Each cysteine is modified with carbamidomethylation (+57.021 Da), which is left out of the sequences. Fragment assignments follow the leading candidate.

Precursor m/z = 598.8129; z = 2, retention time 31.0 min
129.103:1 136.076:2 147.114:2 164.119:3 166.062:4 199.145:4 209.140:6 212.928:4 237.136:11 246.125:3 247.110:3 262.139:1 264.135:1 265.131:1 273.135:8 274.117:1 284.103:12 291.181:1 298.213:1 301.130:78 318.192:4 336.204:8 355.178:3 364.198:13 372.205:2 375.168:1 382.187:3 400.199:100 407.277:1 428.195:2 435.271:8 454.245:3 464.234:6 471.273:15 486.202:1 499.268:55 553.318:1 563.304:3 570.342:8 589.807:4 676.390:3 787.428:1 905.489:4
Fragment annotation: {"147.114": "y1 +K", "262.139": "y2 +D", "464.234": "y4 +TT", "563.304": "y5 +V", "676.390": "y6 +L", "905.489": "y8 +TQ", "129.103": "y1-H2O", "787.428": "y7-NH3", "274.117": "b2-H2O", "375.168": "b3-H2O", "264.135": "a2", "589.807": "prec-H2O++", "136.076": "imm(Y)"}
Likeliest peptide: QYTQLVTTDK - 90%
Modified residues: none | Theoretical neutral mass: 1195.6085 Da | Matched intensity: 8% | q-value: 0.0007 | Order not fixed by the main ion series: Q1-Y2, T3-Q4

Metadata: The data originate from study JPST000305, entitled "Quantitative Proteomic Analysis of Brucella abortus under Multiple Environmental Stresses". Organism(s): Brucella abortus. Peptides were produced with trypsin as the protease. Measurements were performed with Q Exactive as the instrument.